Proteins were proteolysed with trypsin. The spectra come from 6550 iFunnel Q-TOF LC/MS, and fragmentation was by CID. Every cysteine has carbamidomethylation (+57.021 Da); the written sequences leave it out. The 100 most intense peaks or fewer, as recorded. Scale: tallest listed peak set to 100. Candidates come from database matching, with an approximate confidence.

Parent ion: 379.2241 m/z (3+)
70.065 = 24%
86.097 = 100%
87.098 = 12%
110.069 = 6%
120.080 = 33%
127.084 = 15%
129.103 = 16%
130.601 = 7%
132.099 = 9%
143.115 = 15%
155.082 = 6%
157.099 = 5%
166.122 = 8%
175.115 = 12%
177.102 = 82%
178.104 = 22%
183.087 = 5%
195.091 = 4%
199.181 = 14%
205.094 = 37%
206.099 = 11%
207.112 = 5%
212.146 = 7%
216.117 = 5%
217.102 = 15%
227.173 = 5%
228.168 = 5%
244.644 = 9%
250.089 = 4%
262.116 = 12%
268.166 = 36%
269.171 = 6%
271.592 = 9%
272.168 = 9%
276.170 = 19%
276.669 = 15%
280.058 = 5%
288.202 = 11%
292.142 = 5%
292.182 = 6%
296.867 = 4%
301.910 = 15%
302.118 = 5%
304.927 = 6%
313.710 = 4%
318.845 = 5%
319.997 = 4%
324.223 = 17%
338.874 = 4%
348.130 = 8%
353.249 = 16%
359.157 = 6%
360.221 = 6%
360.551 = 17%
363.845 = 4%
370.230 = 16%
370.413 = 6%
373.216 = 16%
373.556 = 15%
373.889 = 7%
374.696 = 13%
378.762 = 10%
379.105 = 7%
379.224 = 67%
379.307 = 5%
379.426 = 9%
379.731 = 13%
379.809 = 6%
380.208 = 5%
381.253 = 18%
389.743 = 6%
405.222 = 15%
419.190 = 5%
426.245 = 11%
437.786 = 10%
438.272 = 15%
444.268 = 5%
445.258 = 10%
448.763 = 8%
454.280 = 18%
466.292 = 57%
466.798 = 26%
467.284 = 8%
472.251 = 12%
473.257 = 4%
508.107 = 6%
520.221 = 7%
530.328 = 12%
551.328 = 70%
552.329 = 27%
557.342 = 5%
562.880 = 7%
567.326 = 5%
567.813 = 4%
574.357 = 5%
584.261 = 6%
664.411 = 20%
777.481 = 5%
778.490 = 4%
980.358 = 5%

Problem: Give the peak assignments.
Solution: 130.601 is y2 2+ | 454.280 is y4 | 551.328 is y5 | 276.170 is y5 2+ | 664.411 is y6 | 777.481 is y7 | 437.786 is y8 2+ | 466.292 is y9 2+ | 205.094 is b2 | 262.116 is b3 | 472.251 is b5 | 129.103 is y1-H2O | 567.326 is b6-H2O | 177.102 is a2 | 373.216 is parent-H2O 3+ | 373.556 is parent-NH3 3+ | 379.224 is parent 3+ | 155.082 is internal-GP | 199.181 is internal-LL-CO | 227.173 is internal-LL | 268.166 is internal-GPL | 405.222 is internal-LPGH | 70.065 is imm(P) | 86.097 is imm(L/I) | 110.069 is imm(H) | 120.080 is imm(F) | 87.098 is imm(L/I) isotope | 178.104 is a2 isotope | 206.099 is b2 isotope | 269.171 is internal-GPL isotope | 373.889 is parent-NH3 3+ isotope | 466.798 is y9 2+ isotope | 473.257 is b5 isotope | 552.329 is y5 isotope | 778.490 is y7 isotope

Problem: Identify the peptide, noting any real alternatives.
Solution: GFGPLLPGHLK
Confidence: fairly high

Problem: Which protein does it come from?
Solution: Ornithine aminotransferase (L484_005329, W9RH73, Morus notabilis), residues 197 to 207.